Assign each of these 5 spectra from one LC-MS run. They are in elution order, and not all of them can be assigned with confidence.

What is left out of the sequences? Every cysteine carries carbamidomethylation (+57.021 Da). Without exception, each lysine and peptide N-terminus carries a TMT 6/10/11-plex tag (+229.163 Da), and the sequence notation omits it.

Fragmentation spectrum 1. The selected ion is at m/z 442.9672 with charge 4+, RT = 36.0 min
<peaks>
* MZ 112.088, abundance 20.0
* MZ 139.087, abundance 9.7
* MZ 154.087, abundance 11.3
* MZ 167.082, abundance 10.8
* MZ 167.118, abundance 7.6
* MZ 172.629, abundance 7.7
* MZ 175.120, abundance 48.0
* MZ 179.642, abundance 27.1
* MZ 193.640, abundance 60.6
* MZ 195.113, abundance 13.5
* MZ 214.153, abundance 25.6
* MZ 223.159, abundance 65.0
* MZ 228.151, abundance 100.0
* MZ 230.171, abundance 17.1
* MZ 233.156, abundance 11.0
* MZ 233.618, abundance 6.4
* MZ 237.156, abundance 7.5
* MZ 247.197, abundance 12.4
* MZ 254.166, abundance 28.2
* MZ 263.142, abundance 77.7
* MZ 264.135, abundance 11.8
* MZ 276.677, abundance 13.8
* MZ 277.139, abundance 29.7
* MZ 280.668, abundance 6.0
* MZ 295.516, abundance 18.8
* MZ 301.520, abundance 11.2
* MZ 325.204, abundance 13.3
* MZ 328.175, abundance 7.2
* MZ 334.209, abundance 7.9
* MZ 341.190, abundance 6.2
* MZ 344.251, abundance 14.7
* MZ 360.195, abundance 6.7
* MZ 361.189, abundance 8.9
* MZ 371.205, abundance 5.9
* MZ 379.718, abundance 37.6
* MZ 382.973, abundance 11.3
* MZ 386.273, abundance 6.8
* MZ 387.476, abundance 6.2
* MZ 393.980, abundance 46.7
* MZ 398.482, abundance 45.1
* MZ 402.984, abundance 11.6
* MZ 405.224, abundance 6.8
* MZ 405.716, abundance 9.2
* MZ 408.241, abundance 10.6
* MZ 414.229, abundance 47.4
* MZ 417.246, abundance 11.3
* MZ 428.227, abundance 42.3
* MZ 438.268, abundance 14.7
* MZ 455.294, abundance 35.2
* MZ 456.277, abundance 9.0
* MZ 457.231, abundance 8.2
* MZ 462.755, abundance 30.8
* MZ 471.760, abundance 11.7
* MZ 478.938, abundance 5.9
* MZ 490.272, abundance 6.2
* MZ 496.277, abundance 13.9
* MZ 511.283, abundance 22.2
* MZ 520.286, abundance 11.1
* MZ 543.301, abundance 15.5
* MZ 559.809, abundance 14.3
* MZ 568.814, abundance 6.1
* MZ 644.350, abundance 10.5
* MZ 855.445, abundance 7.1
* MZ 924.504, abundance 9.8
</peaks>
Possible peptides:
- RS[+79.9663]PPPS[+79.9663]PTTQRR (prob. 99%)
Protein match: Dynamin-3 (Dnm3, Q8BZ98); Taxon: Mus musculus
Fragment matches:
<peaks>
* MZ 112.088, abundance 20.0, id imm(R-NH3)
* MZ 139.087, abundance 9.7, id ?
* MZ 154.087, abundance 11.3, id ?
* MZ 167.082, abundance 10.8, id ?
* MZ 167.118, abundance 7.6, id internal-PP-CO
* MZ 172.629, abundance 7.7, id ?
* MZ 175.120, abundance 48.0, id y1
* MZ 179.642, abundance 27.1, id ?
* MZ 193.640, abundance 60.6, id b1^2
* MZ 195.113, abundance 13.5, id internal-PP
* MZ 214.153, abundance 25.6, id ?
* MZ 223.159, abundance 65.0, id ?
* MZ 228.151, abundance 100.0, id b2-H3PO4^2
* MZ 230.171, abundance 17.1, id intact tag
* MZ 233.156, abundance 11.0, id ?
* MZ 233.618, abundance 6.4, id ?
* MZ 237.156, abundance 7.5, id ?
* MZ 247.197, abundance 12.4, id ?
* MZ 254.166, abundance 28.2, id ?
* MZ 263.142, abundance 77.7, id ?
* MZ 264.135, abundance 11.8, id ?
* MZ 276.677, abundance 13.8, id b3-H3PO4^2
* MZ 277.139, abundance 29.7, id b2^2
* MZ 280.668, abundance 6.0, id y4^2
* MZ 295.516, abundance 18.8, id ?
* MZ 301.520, abundance 11.2, id ?
* MZ 325.204, abundance 13.3, id b4-H3PO4^2
* MZ 328.175, abundance 7.2, id ?
* MZ 334.209, abundance 7.9, id ?
* MZ 341.190, abundance 6.2, id ?
* MZ 344.251, abundance 14.7, id ?
* MZ 360.195, abundance 6.7, id ?
* MZ 361.189, abundance 8.9, id ?
* MZ 371.205, abundance 5.9, id y6-NH3^2
* MZ 379.718, abundance 37.6, id y6^2
* MZ 382.973, abundance 11.3, id ?
* MZ 386.273, abundance 6.8, id b1
* MZ 387.476, abundance 6.2, id ?
* MZ 393.980, abundance 46.7, id ?
* MZ 398.482, abundance 45.1, id ?
* MZ 402.984, abundance 11.6, id ?
* MZ 405.224, abundance 6.8, id ?
* MZ 405.716, abundance 9.2, id ?
* MZ 408.241, abundance 10.6, id ?
* MZ 414.229, abundance 47.4, id y7-H3PO4^2
* MZ 417.246, abundance 11.3, id ?
* MZ 428.227, abundance 42.3, id ?
* MZ 438.268, abundance 14.7, id ?
* MZ 455.294, abundance 35.2, id b2-H3PO4
* MZ 456.277, abundance 9.0, id ?
* MZ 457.231, abundance 8.2, id b6-H3PO4^2
* MZ 462.755, abundance 30.8, id y8-H3PO4^2
* MZ 471.760, abundance 11.7, id ?
* MZ 478.938, abundance 5.9, id ?
* MZ 490.272, abundance 6.2, id ?
* MZ 496.277, abundance 13.9, id ?
* MZ 511.283, abundance 22.2, id y9-H3PO4^2
* MZ 520.286, abundance 11.1, id ?
* MZ 543.301, abundance 15.5, id y4-NH3
* MZ 559.809, abundance 14.3, id y10-H3PO4^2
* MZ 568.814, abundance 6.1, id ?
* MZ 644.350, abundance 10.5, id y5-NH3
* MZ 855.445, abundance 7.1, id ?
* MZ 924.504, abundance 9.8, id y8-H3PO4
</peaks>

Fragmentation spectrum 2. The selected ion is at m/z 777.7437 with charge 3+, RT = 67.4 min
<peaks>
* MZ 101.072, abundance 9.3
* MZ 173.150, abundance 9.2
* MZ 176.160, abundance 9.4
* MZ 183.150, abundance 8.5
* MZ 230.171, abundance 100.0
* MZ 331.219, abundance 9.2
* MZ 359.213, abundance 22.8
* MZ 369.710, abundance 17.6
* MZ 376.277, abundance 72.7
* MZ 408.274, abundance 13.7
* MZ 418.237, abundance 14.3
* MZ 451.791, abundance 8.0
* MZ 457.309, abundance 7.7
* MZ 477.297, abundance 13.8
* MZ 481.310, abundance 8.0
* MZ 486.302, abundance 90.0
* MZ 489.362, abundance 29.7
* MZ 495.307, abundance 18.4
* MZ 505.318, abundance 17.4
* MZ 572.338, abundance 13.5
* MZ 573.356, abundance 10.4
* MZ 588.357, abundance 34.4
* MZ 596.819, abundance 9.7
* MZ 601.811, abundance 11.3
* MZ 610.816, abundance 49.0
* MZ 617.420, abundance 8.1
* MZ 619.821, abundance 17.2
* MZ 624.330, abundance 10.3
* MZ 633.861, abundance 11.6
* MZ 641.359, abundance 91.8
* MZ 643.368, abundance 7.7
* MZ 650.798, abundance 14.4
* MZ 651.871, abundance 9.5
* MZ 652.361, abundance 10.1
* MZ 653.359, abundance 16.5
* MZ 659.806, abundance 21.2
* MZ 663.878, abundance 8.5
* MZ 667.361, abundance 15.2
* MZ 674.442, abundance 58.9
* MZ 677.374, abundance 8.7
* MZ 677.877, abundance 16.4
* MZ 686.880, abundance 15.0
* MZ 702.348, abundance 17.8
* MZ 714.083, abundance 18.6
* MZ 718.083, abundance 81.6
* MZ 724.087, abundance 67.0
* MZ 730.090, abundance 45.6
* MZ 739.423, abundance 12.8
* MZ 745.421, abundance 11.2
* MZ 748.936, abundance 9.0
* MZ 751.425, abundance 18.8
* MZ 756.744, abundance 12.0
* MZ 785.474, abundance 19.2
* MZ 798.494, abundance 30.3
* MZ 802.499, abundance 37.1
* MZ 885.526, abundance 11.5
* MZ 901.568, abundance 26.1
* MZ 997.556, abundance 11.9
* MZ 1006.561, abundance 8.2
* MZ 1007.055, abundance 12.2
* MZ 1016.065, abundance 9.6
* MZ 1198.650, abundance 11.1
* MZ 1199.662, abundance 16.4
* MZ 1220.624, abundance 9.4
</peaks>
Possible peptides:
- EVKSSPSES[+79.9663]PLM[+15.9949]EK (prob. 65%)
- EVKSS[+79.9663]PSESPLM[+15.9949]EK (prob. 30%)
Protein match: Sodium-dependent phosphate transporter 1 (Slc20a1, Q61609); Taxon: Mus musculus
Fragment matches, assuming the first:
<peaks>
* MZ 101.072, abundance 9.3, id ?
* MZ 173.150, abundance 9.2, id ?
* MZ 176.160, abundance 9.4, id ?
* MZ 183.150, abundance 8.5, id ?
* MZ 230.171, abundance 100.0, id intact tag
* MZ 331.219, abundance 9.2, id a1
* MZ 359.213, abundance 22.8, id b1
* MZ 369.710, abundance 17.6, id ?
* MZ 376.277, abundance 72.7, id y1
* MZ 408.274, abundance 13.7, id b3^2
* MZ 418.237, abundance 14.3, id ?
* MZ 451.791, abundance 8.0, id b4^2
* MZ 457.309, abundance 7.7, id ?
* MZ 477.297, abundance 13.8, id ?
* MZ 481.310, abundance 8.0, id ?
* MZ 486.302, abundance 90.0, id b5-H2O^2
* MZ 489.362, abundance 29.7, id ?
* MZ 495.307, abundance 18.4, id b5^2
* MZ 505.318, abundance 17.4, id y2
* MZ 572.338, abundance 13.5, id ?
* MZ 573.356, abundance 10.4, id ?
* MZ 588.357, abundance 34.4, id y3-CH4SO
* MZ 596.819, abundance 9.7, id ?
* MZ 601.811, abundance 11.3, id ?
* MZ 610.816, abundance 49.0, id ?
* MZ 617.420, abundance 8.1, id ?
* MZ 619.821, abundance 17.2, id ?
* MZ 624.330, abundance 10.3, id ?
* MZ 633.861, abundance 11.6, id ?
* MZ 641.359, abundance 91.8, id ?
* MZ 643.368, abundance 7.7, id ?
* MZ 650.798, abundance 14.4, id ?
* MZ 651.871, abundance 9.5, id b8^2
* MZ 652.361, abundance 10.1, id y3
* MZ 653.359, abundance 16.5, id ?
* MZ 659.806, abundance 21.2, id ?
* MZ 663.878, abundance 8.5, id ?
* MZ 667.361, abundance 15.2, id ?
* MZ 674.442, abundance 58.9, id ?
* MZ 677.374, abundance 8.7, id ?
* MZ 677.877, abundance 16.4, id ?
* MZ 686.880, abundance 15.0, id ?
* MZ 702.348, abundance 17.8, id ?
* MZ 714.083, abundance 18.6, id ?
* MZ 718.083, abundance 81.6, id ?
* MZ 724.087, abundance 67.0, id ?
* MZ 730.090, abundance 45.6, id ?
* MZ 739.423, abundance 12.8, id ?
* MZ 745.421, abundance 11.2, id ?
* MZ 748.936, abundance 9.0, id ?
* MZ 751.425, abundance 18.8, id ?
* MZ 756.744, abundance 12.0, id ?
* MZ 785.474, abundance 19.2, id ?
* MZ 798.494, abundance 30.3, id y5-CH4SO
* MZ 802.499, abundance 37.1, id ?
* MZ 885.526, abundance 11.5, id ?
* MZ 901.568, abundance 26.1, id ?
* MZ 997.556, abundance 11.9, id ?
* MZ 1006.561, abundance 8.2, id ?
* MZ 1007.055, abundance 12.2, id ?
* MZ 1016.065, abundance 9.6, id ?
* MZ 1198.650, abundance 11.1, id ?
* MZ 1199.662, abundance 16.4, id ?
* MZ 1220.624, abundance 9.4, id ?
</peaks>

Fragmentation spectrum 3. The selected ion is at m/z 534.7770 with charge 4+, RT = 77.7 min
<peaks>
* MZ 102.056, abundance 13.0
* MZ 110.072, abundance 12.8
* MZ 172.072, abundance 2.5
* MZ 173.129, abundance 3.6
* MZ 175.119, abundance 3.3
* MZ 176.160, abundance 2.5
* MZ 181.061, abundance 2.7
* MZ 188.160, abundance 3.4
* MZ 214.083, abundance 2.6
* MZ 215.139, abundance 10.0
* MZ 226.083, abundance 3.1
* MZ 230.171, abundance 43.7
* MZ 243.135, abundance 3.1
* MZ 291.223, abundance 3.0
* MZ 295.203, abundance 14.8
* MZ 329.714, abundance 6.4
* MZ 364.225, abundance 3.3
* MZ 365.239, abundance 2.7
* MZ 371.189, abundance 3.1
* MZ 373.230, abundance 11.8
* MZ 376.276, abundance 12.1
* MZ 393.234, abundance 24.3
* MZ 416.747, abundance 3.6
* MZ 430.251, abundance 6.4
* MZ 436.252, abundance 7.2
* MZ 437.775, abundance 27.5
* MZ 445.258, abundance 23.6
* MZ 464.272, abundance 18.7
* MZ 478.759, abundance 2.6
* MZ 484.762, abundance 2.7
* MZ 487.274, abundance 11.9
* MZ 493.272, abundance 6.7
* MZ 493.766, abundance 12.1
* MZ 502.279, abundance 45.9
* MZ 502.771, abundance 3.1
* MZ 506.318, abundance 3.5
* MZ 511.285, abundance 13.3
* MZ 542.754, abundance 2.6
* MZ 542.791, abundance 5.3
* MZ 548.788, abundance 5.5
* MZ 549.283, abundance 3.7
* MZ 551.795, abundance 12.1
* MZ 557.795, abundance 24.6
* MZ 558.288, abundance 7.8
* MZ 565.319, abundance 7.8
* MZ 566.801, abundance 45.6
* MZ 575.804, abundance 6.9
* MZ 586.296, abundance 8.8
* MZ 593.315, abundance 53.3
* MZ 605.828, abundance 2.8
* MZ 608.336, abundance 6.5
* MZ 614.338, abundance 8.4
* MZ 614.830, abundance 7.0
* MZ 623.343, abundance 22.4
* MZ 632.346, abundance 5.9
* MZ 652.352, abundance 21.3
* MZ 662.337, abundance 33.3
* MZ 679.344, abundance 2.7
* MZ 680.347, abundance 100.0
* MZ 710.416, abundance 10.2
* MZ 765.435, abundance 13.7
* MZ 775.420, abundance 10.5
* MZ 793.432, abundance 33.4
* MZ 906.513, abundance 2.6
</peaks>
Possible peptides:
- YAESILENGSSS[+79.9663]GRK (prob. 95%)
- YAESILENGSS[+79.9663]SGRK (prob. 5%)
Protein match: HECT domain E3 ubiquitin protein ligase 4 (Hectd4, E9Q2E4); Taxon: Mus musculus
Fragment matches, assuming the first:
<peaks>
* MZ 102.056, abundance 13.0, id imm(E)
* MZ 110.072, abundance 12.8, id ?
* MZ 172.072, abundance 2.5, id internal-NG
* MZ 173.129, abundance 3.6, id ?
* MZ 175.119, abundance 3.3, id ?
* MZ 176.160, abundance 2.5, id ?
* MZ 181.061, abundance 2.7, id ?
* MZ 188.160, abundance 3.4, id ?
* MZ 214.083, abundance 2.6, id ?
* MZ 215.139, abundance 10.0, id internal-LE-CO
* MZ 226.083, abundance 3.1, id ?
* MZ 230.171, abundance 43.7, id intact tag
* MZ 243.135, abundance 3.1, id internal-LE
* MZ 291.223, abundance 3.0, id ?
* MZ 295.203, abundance 14.8, id y3^2
* MZ 329.714, abundance 6.4, id y4-H3PO4^2
* MZ 364.225, abundance 3.3, id ?
* MZ 365.239, abundance 2.7, id a1
* MZ 371.189, abundance 3.1, id ?
* MZ 373.230, abundance 11.8, id y5-H3PO4^2
* MZ 376.276, abundance 12.1, id y1
* MZ 393.234, abundance 24.3, id b1
* MZ 416.747, abundance 3.6, id y6-H3PO4^2
* MZ 430.251, abundance 6.4, id ?
* MZ 436.252, abundance 7.2, id ?
* MZ 437.775, abundance 27.5, id ?
* MZ 445.258, abundance 23.6, id y7-H3PO4^2
* MZ 464.272, abundance 18.7, id b2
* MZ 478.759, abundance 2.6, id ?
* MZ 484.762, abundance 2.7, id ?
* MZ 487.274, abundance 11.9, id ?
* MZ 493.272, abundance 6.7, id ?
* MZ 493.766, abundance 12.1, id ?
* MZ 502.279, abundance 45.9, id y8-H3PO4^2
* MZ 502.771, abundance 3.1, id ?
* MZ 506.318, abundance 3.5, id ?
* MZ 511.285, abundance 13.3, id ?
* MZ 542.754, abundance 2.6, id y8-NH3^2
* MZ 542.791, abundance 5.3, id ?
* MZ 548.788, abundance 5.5, id ?
* MZ 549.283, abundance 3.7, id ?
* MZ 551.795, abundance 12.1, id ?
* MZ 557.795, abundance 24.6, id ?
* MZ 558.288, abundance 7.8, id ?
* MZ 565.319, abundance 7.8, id a3
* MZ 566.801, abundance 45.6, id y9-H3PO4^2
* MZ 575.804, abundance 6.9, id ?
* MZ 586.296, abundance 8.8, id ?
* MZ 593.315, abundance 53.3, id b3
* MZ 605.828, abundance 2.8, id ?
* MZ 608.336, abundance 6.5, id ?
* MZ 614.338, abundance 8.4, id ?
* MZ 614.830, abundance 7.0, id ?
* MZ 623.343, abundance 22.4, id y10-H3PO4^2
* MZ 632.346, abundance 5.9, id ?
* MZ 652.352, abundance 21.3, id a4
* MZ 662.337, abundance 33.3, id b4-H2O
* MZ 679.344, abundance 2.7, id ?
* MZ 680.347, abundance 100.0, id b4
* MZ 710.416, abundance 10.2, id ?
* MZ 765.435, abundance 13.7, id a5
* MZ 775.420, abundance 10.5, id b5-H2O
* MZ 793.432, abundance 33.4, id b5
* MZ 906.513, abundance 2.6, id b6
</peaks>

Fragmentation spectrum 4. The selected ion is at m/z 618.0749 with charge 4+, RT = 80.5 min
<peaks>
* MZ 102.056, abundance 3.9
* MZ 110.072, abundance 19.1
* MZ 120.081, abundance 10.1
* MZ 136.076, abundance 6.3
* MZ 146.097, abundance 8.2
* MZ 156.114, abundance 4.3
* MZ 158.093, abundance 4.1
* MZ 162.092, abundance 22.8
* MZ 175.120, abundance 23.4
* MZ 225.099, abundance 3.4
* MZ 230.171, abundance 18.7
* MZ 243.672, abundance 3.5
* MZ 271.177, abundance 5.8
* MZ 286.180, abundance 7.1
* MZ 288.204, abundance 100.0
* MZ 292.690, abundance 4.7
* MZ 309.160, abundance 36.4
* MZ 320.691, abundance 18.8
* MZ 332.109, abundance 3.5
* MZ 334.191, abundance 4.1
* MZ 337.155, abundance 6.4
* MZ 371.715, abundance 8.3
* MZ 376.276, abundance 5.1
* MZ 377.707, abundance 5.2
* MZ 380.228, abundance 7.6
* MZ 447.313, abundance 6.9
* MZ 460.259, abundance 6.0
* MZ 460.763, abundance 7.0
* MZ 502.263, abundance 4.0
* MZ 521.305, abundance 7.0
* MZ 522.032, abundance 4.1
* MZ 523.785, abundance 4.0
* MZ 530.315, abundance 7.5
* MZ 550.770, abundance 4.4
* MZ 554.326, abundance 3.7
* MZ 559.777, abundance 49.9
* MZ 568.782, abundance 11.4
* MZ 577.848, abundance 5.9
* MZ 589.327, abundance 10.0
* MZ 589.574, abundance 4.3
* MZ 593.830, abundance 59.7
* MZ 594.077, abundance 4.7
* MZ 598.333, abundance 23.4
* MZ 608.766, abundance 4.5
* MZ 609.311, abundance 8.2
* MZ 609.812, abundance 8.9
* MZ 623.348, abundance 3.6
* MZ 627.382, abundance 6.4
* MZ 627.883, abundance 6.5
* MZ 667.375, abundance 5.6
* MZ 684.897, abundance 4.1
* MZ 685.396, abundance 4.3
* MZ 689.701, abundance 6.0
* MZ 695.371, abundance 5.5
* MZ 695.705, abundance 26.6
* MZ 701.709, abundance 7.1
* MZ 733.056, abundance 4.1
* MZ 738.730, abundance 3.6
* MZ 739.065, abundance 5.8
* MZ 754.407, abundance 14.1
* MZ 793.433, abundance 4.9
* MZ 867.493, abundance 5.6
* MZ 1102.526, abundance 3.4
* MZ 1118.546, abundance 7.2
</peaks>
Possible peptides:
- RQGS[+79.9663]FSEDVISHKGDLR (prob. 95%)
Protein match: Microtubule-actin cross-linking factor 1, isoforms 1/2/3/4 (Macf1, Q9QXZ0); Taxon: Mus musculus
Fragment matches:
<peaks>
* MZ 102.056, abundance 3.9, id imm(E)
* MZ 110.072, abundance 19.1, id imm(H)
* MZ 120.081, abundance 10.1, id imm(F)
* MZ 136.076, abundance 6.3, id ?
* MZ 146.097, abundance 8.2, id ?
* MZ 156.114, abundance 4.3, id ?
* MZ 158.093, abundance 4.1, id y1-NH3
* MZ 162.092, abundance 22.8, id ?
* MZ 175.120, abundance 23.4, id y1
* MZ 225.099, abundance 3.4, id internal-SH
* MZ 230.171, abundance 18.7, id intact tag
* MZ 243.672, abundance 3.5, id ?
* MZ 271.177, abundance 5.8, id y2-NH3
* MZ 286.180, abundance 7.1, id b3^2
* MZ 288.204, abundance 100.0, id y2
* MZ 292.690, abundance 4.7, id ?
* MZ 309.160, abundance 36.4, id ?
* MZ 320.691, abundance 18.8, id b4-H3PO4^2
* MZ 332.109, abundance 3.5, id internal-SED
* MZ 334.191, abundance 4.1, id ?
* MZ 337.155, abundance 6.4, id ?
* MZ 371.715, abundance 8.3, id ?
* MZ 376.276, abundance 5.1, id ?
* MZ 377.707, abundance 5.2, id ?
* MZ 380.228, abundance 7.6, id ?
* MZ 447.313, abundance 6.9, id ?
* MZ 460.259, abundance 6.0, id ?
* MZ 460.763, abundance 7.0, id ?
* MZ 502.263, abundance 4.0, id b7-H3PO4^2
* MZ 521.305, abundance 7.0, id y7^2
* MZ 522.032, abundance 4.1, id ?
* MZ 523.785, abundance 4.0, id ?
* MZ 530.315, abundance 7.5, id internal-KGD
* MZ 550.770, abundance 4.4, id ?
* MZ 554.326, abundance 3.7, id b3-NH3
* MZ 559.777, abundance 49.9, id b8-H3PO4^2
* MZ 568.782, abundance 11.4, id ?
* MZ 577.848, abundance 5.9, id y8^2
* MZ 589.327, abundance 10.0, id ?
* MZ 589.574, abundance 4.3, id ?
* MZ 593.830, abundance 59.7, id ?
* MZ 594.077, abundance 4.7, id ?
* MZ 598.333, abundance 23.4, id ?
* MZ 608.766, abundance 4.5, id b8^2
* MZ 609.311, abundance 8.2, id b9-H3PO4^2
* MZ 609.812, abundance 8.9, id b9-H3PO4^2 13C
* MZ 623.348, abundance 3.6, id ?
* MZ 627.382, abundance 6.4, id y9^2
* MZ 627.883, abundance 6.5, id y9^2 13C
* MZ 667.375, abundance 5.6, id internal-HKGD
* MZ 684.897, abundance 4.1, id y10^2
* MZ 685.396, abundance 4.3, id y10^2 13C
* MZ 689.701, abundance 6.0, id ?
* MZ 695.371, abundance 5.5, id ?
* MZ 695.705, abundance 26.6, id ?
* MZ 701.709, abundance 7.1, id ?
* MZ 733.056, abundance 4.1, id ?
* MZ 738.730, abundance 3.6, id ?
* MZ 739.065, abundance 5.8, id ?
* MZ 754.407, abundance 14.1, id ?
* MZ 793.433, abundance 4.9, id ?
* MZ 867.493, abundance 5.6, id ?
* MZ 1102.526, abundance 3.4, id ?
* MZ 1118.546, abundance 7.2, id b8-H3PO4
</peaks>

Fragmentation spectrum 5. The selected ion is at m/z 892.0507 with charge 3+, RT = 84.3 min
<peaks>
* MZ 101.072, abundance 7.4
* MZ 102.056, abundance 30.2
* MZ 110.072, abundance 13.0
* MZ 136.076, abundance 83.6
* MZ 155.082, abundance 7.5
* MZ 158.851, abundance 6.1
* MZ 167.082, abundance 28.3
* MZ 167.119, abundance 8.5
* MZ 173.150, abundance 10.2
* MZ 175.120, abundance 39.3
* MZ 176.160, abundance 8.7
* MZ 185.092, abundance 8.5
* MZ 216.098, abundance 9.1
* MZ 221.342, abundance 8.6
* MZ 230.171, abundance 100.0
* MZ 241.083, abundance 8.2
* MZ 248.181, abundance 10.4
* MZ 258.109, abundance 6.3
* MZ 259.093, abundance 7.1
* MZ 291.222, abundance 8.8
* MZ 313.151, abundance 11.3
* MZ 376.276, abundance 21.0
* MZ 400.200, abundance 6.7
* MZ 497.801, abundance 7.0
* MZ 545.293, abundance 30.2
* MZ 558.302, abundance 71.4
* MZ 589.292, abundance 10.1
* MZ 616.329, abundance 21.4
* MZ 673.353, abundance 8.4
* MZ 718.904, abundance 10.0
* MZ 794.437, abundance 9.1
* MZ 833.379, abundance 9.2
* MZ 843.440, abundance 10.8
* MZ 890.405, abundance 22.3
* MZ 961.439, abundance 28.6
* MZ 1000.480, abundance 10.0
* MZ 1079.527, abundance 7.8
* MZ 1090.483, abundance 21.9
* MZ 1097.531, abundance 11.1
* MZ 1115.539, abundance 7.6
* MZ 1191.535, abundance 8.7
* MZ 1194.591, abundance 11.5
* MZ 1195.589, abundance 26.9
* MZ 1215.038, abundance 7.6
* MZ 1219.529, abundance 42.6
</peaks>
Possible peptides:
- WEAGCGAEEYPPSGAASS[+79.9663]PGSAAR (prob. 80%)
- WEAGCGAEEYPPSGAAS[+79.9663]SPGSAAR (prob. 15%)
Protein match: Serine/threonine-protein kinase LMTK1 (Aatk, Q80YE4); Taxon: Mus musculus
Fragment matches, assuming the first:
<peaks>
* MZ 101.072, abundance 7.4, id ?
* MZ 102.056, abundance 30.2, id imm(E)
* MZ 110.072, abundance 13.0, id ?
* MZ 136.076, abundance 83.6, id imm(Y)
* MZ 155.082, abundance 7.5, id internal-PG
* MZ 158.851, abundance 6.1, id ?
* MZ 167.082, abundance 28.3, id internal-PS-H2O
* MZ 167.119, abundance 8.5, id ?
* MZ 173.150, abundance 10.2, id ?
* MZ 175.120, abundance 39.3, id y1
* MZ 176.160, abundance 8.7, id ?
* MZ 185.092, abundance 8.5, id internal-PS
* MZ 216.098, abundance 9.1, id internal-SGA
* MZ 221.342, abundance 8.6, id ?
* MZ 230.171, abundance 100.0, id intact tag
* MZ 241.083, abundance 8.2, id internal-EE-H2O
* MZ 248.181, abundance 10.4, id ?
* MZ 258.109, abundance 6.3, id internal-EAG
* MZ 259.093, abundance 7.1, id internal-EE
* MZ 291.222, abundance 8.8, id ?
* MZ 313.151, abundance 11.3, id internal-PSGA
* MZ 376.276, abundance 21.0, id ?
* MZ 400.200, abundance 6.7, id ?
* MZ 497.801, abundance 7.0, id ?
* MZ 545.293, abundance 30.2, id b2
* MZ 558.302, abundance 71.4, id y6
* MZ 589.292, abundance 10.1, id ?
* MZ 616.329, abundance 21.4, id b3
* MZ 673.353, abundance 8.4, id b4
* MZ 718.904, abundance 10.0, id ?
* MZ 794.437, abundance 9.1, id ?
* MZ 833.379, abundance 9.2, id b5
* MZ 843.440, abundance 10.8, id ?
* MZ 890.405, abundance 22.3, id b6
* MZ 961.439, abundance 28.6, id b7
* MZ 1000.480, abundance 10.0, id y12-H3PO4
* MZ 1079.527, abundance 7.8, id ?
* MZ 1090.483, abundance 21.9, id b8
* MZ 1097.531, abundance 11.1, id y13-H3PO4
* MZ 1115.539, abundance 7.6, id ?
* MZ 1191.535, abundance 8.7, id a9
* MZ 1194.591, abundance 11.5, id y14-H3PO4
* MZ 1195.589, abundance 26.9, id ?
* MZ 1215.038, abundance 7.6, id ?
* MZ 1219.529, abundance 42.6, id b9
</peaks>

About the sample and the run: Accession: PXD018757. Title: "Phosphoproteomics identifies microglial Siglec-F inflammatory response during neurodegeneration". Sample species: Mus musculus. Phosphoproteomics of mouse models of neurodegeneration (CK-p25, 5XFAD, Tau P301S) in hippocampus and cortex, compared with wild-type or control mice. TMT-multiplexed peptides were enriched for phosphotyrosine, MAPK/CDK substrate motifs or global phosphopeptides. Experimental condition: method: TMT labelled, phosphopeptide enrichment, LC-MS/MS. Digestion: trypsin. Peptide fragmentation: HCD.